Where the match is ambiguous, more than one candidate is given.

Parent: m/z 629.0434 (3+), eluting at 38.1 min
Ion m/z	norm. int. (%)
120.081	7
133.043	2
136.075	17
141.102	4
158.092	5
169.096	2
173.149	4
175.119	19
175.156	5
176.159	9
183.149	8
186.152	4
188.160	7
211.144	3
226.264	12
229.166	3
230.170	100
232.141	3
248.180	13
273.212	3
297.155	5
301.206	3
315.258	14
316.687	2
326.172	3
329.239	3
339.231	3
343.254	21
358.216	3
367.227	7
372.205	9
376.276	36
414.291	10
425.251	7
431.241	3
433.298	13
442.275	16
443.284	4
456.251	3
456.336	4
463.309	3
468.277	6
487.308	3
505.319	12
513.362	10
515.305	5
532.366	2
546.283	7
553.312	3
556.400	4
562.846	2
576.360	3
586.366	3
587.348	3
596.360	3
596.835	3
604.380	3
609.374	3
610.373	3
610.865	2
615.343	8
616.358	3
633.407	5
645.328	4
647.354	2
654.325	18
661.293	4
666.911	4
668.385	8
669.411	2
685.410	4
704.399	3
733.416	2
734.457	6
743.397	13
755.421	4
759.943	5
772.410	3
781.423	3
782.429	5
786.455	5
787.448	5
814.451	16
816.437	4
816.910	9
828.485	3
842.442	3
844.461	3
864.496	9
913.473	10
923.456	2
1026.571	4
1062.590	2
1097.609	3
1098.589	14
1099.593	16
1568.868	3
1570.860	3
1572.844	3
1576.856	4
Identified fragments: tag ion (230.17), a1 (339.23), y4-H2O++ (358.22), b1 (367.23), y1 (376.28), b2 (553.31), y3-H2O (586.37), y3 (604.38), y6++ (610.37), y7++ (666.91), y4 (733.42), b8++ (755.42), y8++ (759.94), y5-H2O (844.46)
Best candidate: [+229.1629]-HWIK[+229.1629]EELDK[+229.1629] - 0.90
Molecular formula: C79[13C]12H144N17[15N]3O22 | Calculated mass: 1884.1078 Da | Bonds covered: 6 of 8 | Species: Homo sapiens | Observed mass: 1884.108 Da

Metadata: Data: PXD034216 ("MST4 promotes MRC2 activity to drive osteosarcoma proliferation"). Organism(s): Homo sapiens. Experimental condition: strain: SaOS-2; material: osteosarcoma cells; tmt mix: MST4 overexpression and empty vector control, three replicates each. Digestion: trypsin. Mass spectrometer: Orbitrap Fusion. Fragmentation method: HCD.